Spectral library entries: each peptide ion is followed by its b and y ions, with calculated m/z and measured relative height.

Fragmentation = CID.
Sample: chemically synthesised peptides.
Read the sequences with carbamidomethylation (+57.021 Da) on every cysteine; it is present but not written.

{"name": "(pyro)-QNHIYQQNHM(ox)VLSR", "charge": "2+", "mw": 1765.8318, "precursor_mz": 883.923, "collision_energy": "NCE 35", "masses": [262.151, 363.141, 375.235, 448.206, 474.303, 476.225, 500.753, 505.228, 573.757, 621.339, 639.289, 646.314, 647.275, 696.809, 702.856, 753.351, 758.398, 767.347, 771.386, 796.867, 828.407, 872.441, 895.406, 1000.499, 1009.449, 1128.558, 1146.508, 1291.621, 1293.543, 1392.611, 1404.705, 1505.695, 1592.727], "heights": [10, 70, 27, 54, 25, 83, 2, 4, 2, 28, 61, 5, 4, 6, 18, 7, 27, 49, 33, 2, 3, 24, 17, 51, 25, 57, 28, 100, 21, 17, 9, 12, 3], "annotation": ["y2", "b3", "y3", "b7^2", "y4", "b4", "y8^2", "b8^2", "b9^2", "y5", "b5", "y10^2", "b10^2", "b11^2", "y11^2", "b12^2", "y6", "b6", "y12^2", "b13^2", "y13^2", "y7", "b7", "y8", "b8", "y9", "b9", "y10", "b10", "b11", "y11", "b12", "b13"]}

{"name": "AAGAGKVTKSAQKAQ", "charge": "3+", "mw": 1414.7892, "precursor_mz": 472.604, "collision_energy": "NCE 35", "masses": [143.081, 147.076, 200.103, 218.114, 271.140, 316.672, 328.162, 328.690, 346.208, 380.719, 392.737, 431.243, 436.253, 456.257, 480.777, 535.801, 544.825, 545.304, 555.325, 573.336, 599.849, 608.854, 632.336, 635.367, 637.365, 656.373, 672.883, 760.431, 784.468, 861.479], "heights": [14, 5, 3, 5, 3, 5, 3, 2, 8, 3, 2, 14, 25, 17, 9, 3, 5, 23, 8, 100, 9, 11, 31, 5, 92, 3, 31, 2, 3, 2], "annotation": ["b2", "y1", "b3", "y2", "b4", "y6^2", "b5", "b8^2", "y3", "y7^2", "b9^2", "y8^2", "b10^2", "b6", "y9^2", "b12^2", "y10^2", "y5", "b7", "y11^2", "b13^2", "y12^2", "y6", "b14^2", "y13^2", "b8", "y14^2", "y7", "b9", "y8"]}

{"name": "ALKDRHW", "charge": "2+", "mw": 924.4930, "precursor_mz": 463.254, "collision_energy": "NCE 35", "masses": [185.128, 205.097, 292.679, 313.223, 342.156, 361.209, 371.193, 428.250, 498.257, 584.352, 613.284, 721.410, 741.379], "heights": [7, 23, 1, 4, 8, 52, 100, 56, 33, 10, 56, 49, 42], "annotation": ["b2", "y1", "b5^2", "b3", "y2", "b6^2", "y5^2", "b4", "y3", "b5", "y4", "b6", "y5"]}

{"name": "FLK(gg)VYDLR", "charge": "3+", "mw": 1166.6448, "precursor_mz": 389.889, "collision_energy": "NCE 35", "masses": [175.119, 202.119, 252.152, 261.160, 283.650, 288.203, 301.687, 333.184, 383.218, 403.230, 440.732, 454.253, 497.274, 503.298, 510.795, 566.293, 602.366, 665.362], "heights": [5, 2, 12, 36, 46, 100, 38, 9, 28, 55, 16, 52, 1, 16, 8, 64, 20, 6], "annotation": ["y1", "y3^2", "b3^2", "b2", "y4^2", "y2", "b4^2", "y5^2", "b5^2", "y3", "b6^2", "y6^2", "b7^2", "b3", "y7^2", "y4", "b4", "y5"]}

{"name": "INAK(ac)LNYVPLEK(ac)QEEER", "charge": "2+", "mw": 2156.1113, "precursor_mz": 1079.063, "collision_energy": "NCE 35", "masses": [469.277, 562.247, 582.361, 690.305, 696.404, 731.365, 844.928, 859.467, 860.411, 958.536, 965.499, 989.453, 1102.537, 1168.672, 1199.590, 1297.715, 1298.659, 1461.722, 1467.821, 1575.765, 1688.849], "heights": [2, 2, 2, 3, 2, 2, 1, 5, 9, 19, 2, 4, 1, 1, 100, 2, 21, 5, 1, 8, 3], "annotation": ["b4", "y4", "b5", "y5", "b6", "y11^2", "y13^2", "b7", "y6", "b8", "y15^2", "y7", "y8", "b10", "y9", "b11", "y10", "y11", "b12", "y12", "y13"]}

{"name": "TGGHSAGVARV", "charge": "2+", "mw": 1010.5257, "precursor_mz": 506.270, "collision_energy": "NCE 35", "masses": [251.161, 274.187, 345.224, 353.157, 369.680, 398.725, 427.236, 440.189, 444.293, 447.731, 455.746, 501.314, 511.226, 568.247, 572.352, 659.383, 667.316, 738.353, 796.442, 853.464, 894.454], "heights": [2, 5, 19, 31, 3, 45, 26, 28, 9, 50, 22, 35, 1, 3, 53, 100, 16, 4, 3, 3, 1], "annotation": ["y5^2", "y2", "y3", "b4", "b9^2", "y8^2", "y9^2", "b5", "y4", "b10^2", "y10^2", "y5", "b6", "b7", "y6", "y7", "b8", "b9", "y8", "y9", "b10"]}

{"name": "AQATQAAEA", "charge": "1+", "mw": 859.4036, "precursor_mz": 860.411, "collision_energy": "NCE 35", "masses": [372.188, 500.246, 571.283, 590.278, 642.321, 771.363, 789.374], "heights": [1, 10, 20, 1, 33, 100, 4], "annotation": ["b4", "b5", "b6", "y6", "b7", "b8", "y8"]}

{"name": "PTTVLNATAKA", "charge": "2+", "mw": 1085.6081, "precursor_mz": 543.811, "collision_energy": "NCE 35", "masses": [199.108, 218.150, 289.187, 300.155, 390.235, 394.237, 399.224, 444.761, 461.272, 495.285, 499.287, 512.308, 575.315, 626.351, 688.399, 697.388, 787.467, 798.436, 869.473, 888.515, 989.563], "heights": [19, 9, 6, 7, 15, 2, 21, 5, 11, 8, 28, 30, 38, 15, 66, 9, 27, 5, 26, 100, 16], "annotation": ["b2", "y2", "y3", "b3", "y4", "y8^2", "b4", "y9^2", "y5", "y10^2", "b10^2", "b5", "y6", "b6", "y7", "b7", "y8", "b8", "b9", "y9", "y10"]}